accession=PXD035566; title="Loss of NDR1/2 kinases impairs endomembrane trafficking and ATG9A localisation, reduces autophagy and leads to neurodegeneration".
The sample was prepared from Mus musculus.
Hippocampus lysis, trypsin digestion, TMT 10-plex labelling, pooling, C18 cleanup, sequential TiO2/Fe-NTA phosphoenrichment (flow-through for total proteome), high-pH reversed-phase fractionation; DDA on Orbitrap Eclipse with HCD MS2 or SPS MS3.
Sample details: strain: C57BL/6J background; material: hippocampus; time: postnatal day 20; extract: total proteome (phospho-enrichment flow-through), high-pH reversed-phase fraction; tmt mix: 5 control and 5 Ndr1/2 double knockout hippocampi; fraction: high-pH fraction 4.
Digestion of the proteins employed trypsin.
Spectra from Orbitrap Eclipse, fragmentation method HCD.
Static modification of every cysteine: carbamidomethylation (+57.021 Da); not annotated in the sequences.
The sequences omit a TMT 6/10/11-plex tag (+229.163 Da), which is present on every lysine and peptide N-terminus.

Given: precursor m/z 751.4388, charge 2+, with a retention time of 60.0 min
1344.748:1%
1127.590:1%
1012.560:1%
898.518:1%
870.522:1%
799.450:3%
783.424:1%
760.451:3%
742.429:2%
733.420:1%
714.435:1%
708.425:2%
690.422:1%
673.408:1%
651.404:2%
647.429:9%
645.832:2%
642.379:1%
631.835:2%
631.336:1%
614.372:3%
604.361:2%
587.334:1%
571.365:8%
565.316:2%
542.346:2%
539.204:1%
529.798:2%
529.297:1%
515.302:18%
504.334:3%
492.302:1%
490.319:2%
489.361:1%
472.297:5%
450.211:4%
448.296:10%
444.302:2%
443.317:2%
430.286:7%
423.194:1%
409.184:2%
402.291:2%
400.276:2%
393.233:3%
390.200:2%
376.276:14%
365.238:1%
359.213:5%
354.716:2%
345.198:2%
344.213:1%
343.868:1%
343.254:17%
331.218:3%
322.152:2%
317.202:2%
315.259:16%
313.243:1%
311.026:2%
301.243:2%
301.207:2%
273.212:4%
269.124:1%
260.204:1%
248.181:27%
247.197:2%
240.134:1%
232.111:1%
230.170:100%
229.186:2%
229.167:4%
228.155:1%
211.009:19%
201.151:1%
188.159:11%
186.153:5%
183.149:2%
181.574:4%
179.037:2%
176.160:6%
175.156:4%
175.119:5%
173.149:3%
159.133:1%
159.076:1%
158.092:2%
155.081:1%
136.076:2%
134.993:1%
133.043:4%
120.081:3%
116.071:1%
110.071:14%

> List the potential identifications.
LGDVQGVNNK, 0.99

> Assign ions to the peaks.
376.276 [y1] | 490.319 [y2] | 604.361 [y3] | 760.451 [y5] | 343.254 [b1] | 400.276 [b2] | 515.302 [b3] | 614.372 [b4] | 742.429 [b5] | 799.450 [b6] | 898.518 [b7] | 1012.560 [b8] | 587.334 [y3-NH3] | 315.259 [a1] | 714.435 [a5] | 870.522 [a7] | 230.170 [whole tag]

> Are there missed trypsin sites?
Zero missed sites.

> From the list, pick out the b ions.
b1, b2, b3, b4, b5, b6, b7 and b8.